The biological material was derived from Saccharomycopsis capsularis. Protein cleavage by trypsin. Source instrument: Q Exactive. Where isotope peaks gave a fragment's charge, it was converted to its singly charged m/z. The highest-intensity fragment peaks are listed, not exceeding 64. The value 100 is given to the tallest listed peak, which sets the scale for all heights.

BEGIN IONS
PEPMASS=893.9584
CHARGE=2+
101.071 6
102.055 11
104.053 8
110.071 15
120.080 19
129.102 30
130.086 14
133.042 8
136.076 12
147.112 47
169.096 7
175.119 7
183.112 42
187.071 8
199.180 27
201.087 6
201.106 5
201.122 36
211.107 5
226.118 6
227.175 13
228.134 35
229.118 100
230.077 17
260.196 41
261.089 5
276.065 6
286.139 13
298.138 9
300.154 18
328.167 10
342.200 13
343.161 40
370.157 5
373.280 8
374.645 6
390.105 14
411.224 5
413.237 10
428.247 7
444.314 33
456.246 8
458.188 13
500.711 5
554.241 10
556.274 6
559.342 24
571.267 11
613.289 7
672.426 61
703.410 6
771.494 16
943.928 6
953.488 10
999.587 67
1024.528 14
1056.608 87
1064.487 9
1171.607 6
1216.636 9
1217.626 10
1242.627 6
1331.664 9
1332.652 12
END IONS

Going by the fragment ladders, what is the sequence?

Precursor (2+) at m/z 893.9584: neutral mass 1785.902 Da.

y series, reading in from the C-terminus, initial value water plus a proton (19.018):
y1 147.112: +128.094 = K
y2 260.196: +113.084 = L/I
y3 373.280: +113.084 = L/I
y4 444.314: +71.034 = A
y5 559.342: +115.028 = D
y6 672.426: +113.084 = L/I
y7 771.494: +99.068 = V
y9 999.587: +228.093 = a mass that would fit D + L/I, or E + V, or M + P, or N + N
y10 1056.608: +57.021 = G
y11 1216.636: +160.028 = C(+57.02)
y12 1331.664: +115.028 = D
MH+ - last y ion: 455.25 = residues left unassigned

In the b series, reading runs from the N-terminus and begins at a proton (1.007):
b2 229.118: +228.111 = a mass that would fit D + L/I, or E + V, or M + P
b3 342.200: +113.082 = L/I
b4 456.246: +114.046 = N
b5 571.267: +115.021 = D

These steps get as far as <228.111>LNDC[+57.0215]G<228.093>VLDALLK, leaving the gaps open. Read L as L or I.

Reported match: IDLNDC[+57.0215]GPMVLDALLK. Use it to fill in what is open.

The gap of 228.111 is ID, calculated 228.111.
The gap of 228.093 is PM, calculated 228.093.
Its calculated mass is 1785.900 Da, and the precursor gives 1785.902.

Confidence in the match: 99%
Fragment matches: 229.118 is b2, 1056.608 is y10, 999.587 is y9, 672.426 is y6, 147.112 is y1, 260.196 is y2, 343.161 is internal DLN, 201.122 is a2, 228.134 is internal LN, 444.314 is y4, 129.102 is y1-H2O, 199.180 is internal LL-CO, 559.342 is y5, 300.154 is internal LDA, 230.077 is internal ND, 771.494 is y7, 130.086 is y1-NH3, 390.105 is internal NDC[+57.0215], 227.175 is internal LL, 342.200 is b3, 458.188 is internal DLND, 571.267 is b5, 328.167 is internal PMV, 554.241 is b5-NH3, 413.237 is internal LDAL, 1216.636 is y11, 1331.664 is y12, 104.053 is immonium M, 187.071 is internal DA, 133.042 is immonium C(cam), 373.280 is y3, 456.246 is b4, 428.247 is a4, 276.065 is internal DC[+57.0215], 556.274 is internal PMVLD, 211.107 is b2-H2O